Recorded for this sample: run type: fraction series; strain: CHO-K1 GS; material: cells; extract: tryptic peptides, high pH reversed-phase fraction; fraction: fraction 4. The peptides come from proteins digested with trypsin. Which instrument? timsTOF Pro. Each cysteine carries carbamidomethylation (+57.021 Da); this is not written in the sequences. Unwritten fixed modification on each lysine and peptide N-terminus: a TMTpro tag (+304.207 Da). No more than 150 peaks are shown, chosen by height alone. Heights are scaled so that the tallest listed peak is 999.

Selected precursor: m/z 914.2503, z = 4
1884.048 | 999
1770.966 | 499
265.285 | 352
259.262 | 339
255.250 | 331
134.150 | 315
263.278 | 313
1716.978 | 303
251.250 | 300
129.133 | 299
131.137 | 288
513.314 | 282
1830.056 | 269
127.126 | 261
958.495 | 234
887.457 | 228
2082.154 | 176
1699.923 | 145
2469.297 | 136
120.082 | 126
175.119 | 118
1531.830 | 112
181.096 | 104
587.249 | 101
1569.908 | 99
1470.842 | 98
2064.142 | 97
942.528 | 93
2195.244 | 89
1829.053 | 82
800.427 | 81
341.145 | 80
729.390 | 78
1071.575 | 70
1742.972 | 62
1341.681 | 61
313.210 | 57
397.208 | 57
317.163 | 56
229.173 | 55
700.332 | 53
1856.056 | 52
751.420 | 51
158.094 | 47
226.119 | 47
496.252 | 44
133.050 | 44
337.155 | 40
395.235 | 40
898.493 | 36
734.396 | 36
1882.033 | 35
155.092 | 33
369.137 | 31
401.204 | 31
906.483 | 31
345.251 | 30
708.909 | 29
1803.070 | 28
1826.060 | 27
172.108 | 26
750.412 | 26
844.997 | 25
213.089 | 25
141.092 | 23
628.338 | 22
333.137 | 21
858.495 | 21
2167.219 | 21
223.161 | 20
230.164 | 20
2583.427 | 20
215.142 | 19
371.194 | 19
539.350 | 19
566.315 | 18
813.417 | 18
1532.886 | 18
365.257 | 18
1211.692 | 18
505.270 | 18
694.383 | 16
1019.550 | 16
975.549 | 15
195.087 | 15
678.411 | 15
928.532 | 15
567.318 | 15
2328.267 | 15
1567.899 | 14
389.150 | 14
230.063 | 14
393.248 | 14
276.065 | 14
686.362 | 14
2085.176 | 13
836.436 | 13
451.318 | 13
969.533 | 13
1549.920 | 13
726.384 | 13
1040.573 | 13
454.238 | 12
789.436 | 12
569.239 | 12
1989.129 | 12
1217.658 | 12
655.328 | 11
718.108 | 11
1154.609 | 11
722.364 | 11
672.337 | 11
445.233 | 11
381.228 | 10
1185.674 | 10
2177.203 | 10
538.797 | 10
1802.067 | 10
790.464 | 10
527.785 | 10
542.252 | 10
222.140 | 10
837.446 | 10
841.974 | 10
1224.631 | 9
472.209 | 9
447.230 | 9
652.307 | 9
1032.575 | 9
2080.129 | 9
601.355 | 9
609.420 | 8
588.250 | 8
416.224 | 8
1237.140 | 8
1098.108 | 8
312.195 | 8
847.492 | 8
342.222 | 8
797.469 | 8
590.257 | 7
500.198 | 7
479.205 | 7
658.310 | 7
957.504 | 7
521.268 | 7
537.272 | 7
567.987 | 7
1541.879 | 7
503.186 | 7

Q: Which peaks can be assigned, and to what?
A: 175.12 y1 +R; 513.31 y4 +PQI; 628.34 y5 +D; 729.39 y6 +T; 800.43 y7 +A; 887.46 y8 +S; 958.50 y9 +A; 1071.58 y10 +L; 836.44 y23 3+; 734.40 b4; 847.49 b5 +L; 975.55 b6 +Q; 708.91 b10 2+; 1531.83 b11 +D; 1699.92 b13 +PA; 1770.97 b14 +A; 1884.05 b15 +L; 942.53 b15 2+; 2082.15 b17 +PT; 2195.24 b18 +L; 1098.11 b18 2+; 158.09 y1-NH3; 527.79 y10-NH3 2+; 2064.14 b17-H2O; 1032.58 b17-H2O 2+; 2177.20 b18-H2O; 1742.97 a14; 1856.06 a15; 213.09 int DP; 226.12 int PQ; 276.07 int CD; 341.15 int DPQ; 371.19 int EQL; 389.15 int LCD; 587.25 int PTLCD; 700.33 int PTLCDL; 127.13 reporter ion; 129.13 reporter ion; 131.14 reporter ion; 134.15 reporter ion; 588.25 int PTLCD iso1

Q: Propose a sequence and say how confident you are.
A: ATEQLQTALRDPAALPTLCDLLASATDPQIR - 90%
Probable co-eluting peptide: M(+15.99)NLASSFVNGFVNAAFGQDK (3+, m/z 914.48): 451.32 y1; 750.41 b4; 837.45 b5; 898.49 y5; 969.53 y6; 1040.57 y7; 1154.61 y8; 1341.68 b10